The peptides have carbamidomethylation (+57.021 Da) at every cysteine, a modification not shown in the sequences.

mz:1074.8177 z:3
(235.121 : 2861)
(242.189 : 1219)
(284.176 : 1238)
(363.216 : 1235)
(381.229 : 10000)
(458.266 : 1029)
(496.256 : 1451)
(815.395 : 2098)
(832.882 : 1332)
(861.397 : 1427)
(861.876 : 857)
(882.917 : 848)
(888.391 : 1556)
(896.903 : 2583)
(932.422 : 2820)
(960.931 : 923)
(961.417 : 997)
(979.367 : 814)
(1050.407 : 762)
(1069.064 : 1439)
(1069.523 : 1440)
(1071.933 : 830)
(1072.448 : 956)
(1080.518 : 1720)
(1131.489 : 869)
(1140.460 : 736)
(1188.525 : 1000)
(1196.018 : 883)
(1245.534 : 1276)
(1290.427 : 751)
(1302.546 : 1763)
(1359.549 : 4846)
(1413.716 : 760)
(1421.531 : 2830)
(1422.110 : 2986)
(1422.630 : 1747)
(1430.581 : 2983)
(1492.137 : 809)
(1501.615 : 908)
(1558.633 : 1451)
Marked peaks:
284.18 y2 +HK
381.23 y3 +P
496.26 y4 +D
888.39 y7 +NYD
1131.49 y10 +GGE
1245.53 y12 +GG
1302.55 y13 +G
1359.55 y14 +G
1430.58 y15 +A
1501.62 y16 +A
1558.63 y17 +G
1071.93 y27 2+
1140.46 y28 2+ +H
242.19 b2 +LK
458.27 b4 +TD
815.40 b8
1080.52 b10 +QH
1422.63 b16
832.88 b20 2+
861.40 b21 2+ +G
896.90 b22 2+ +A
932.42 b23 2+ +A
960.93 b24 2+ +G
363.22 y3-H2O
1196.02 y29-NH3 2+
235.12 internal PH
Putative peptide: LKTDNAGDQHGGGGGGGGGAGAAGGGGGGENYDDPHK (confidence 0.90)
Mods: none
Formula: C128H192N46O53
Mass error: +17.7 ppm
Matched intensity: 75%
Backbone bonds with an ion: 17 of 36
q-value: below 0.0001
Species: Homo sapiens
Precursor neutral mass: 3221.431 Da
Order not fixed by the main ion series: L1-K2, T3-D4, N5-D8, G17-A20, G28-E30, N31-D33, H36-K37

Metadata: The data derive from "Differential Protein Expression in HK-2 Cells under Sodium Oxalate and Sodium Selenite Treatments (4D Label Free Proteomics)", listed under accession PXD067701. Material from Homo sapiens was analysed. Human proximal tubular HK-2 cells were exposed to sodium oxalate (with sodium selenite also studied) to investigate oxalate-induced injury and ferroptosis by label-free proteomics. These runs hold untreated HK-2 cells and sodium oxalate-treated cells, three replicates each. enzyme=trypsin. Instrument: Q Exactive (fragmentation by HCD).